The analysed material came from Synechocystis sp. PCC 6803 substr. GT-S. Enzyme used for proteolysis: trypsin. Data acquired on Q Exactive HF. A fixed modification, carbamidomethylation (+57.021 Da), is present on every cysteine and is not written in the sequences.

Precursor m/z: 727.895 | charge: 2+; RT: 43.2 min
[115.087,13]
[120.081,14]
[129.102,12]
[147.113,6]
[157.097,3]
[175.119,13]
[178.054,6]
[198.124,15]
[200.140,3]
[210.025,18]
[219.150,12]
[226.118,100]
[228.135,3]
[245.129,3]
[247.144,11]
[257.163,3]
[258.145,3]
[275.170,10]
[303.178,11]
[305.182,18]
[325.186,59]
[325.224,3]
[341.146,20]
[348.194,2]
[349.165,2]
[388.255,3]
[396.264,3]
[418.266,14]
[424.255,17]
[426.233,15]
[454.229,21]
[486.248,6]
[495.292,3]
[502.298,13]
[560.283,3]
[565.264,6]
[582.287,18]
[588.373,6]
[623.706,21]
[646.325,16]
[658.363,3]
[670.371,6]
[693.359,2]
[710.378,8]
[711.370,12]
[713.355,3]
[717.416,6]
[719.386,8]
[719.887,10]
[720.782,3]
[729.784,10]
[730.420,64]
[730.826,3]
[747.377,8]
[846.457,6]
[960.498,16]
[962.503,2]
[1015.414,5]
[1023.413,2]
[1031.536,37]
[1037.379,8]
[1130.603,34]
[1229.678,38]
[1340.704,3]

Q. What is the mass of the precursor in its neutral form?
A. The neutral mass is 1453.775 Da, from (m/z − 1.00728) × 2.

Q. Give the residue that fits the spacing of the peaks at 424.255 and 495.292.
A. It works out to 71.037, which fits alanine (A) (residue mass 71.037).

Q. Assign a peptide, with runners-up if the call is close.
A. PQVVANEEGLIGTK
Certainty: 99%

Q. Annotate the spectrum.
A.
b2: 226.118
b3: 325.186
y12: 1229.678
y10: 1031.536
y11: 1130.603
y3: 305.182
b4: 424.255
y9: 960.498
a2: 198.124
y4: 418.266
y1-H2O: 129.102
precursor-NH3 2+ iso1: 719.887
precursor-NH3 2+: 719.386
y1: 147.113
y8: 846.457
y13-H2O 2+: 670.371
y7: 717.416
y6: 588.373
QV internal: 228.135
y13-NH3: 1340.704
QV-CO internal: 200.140
b5: 495.292

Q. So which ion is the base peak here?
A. The ion b2 gives the peak at m/z 226.118; it corresponds to the first 2 residues (PQ), charge 1+.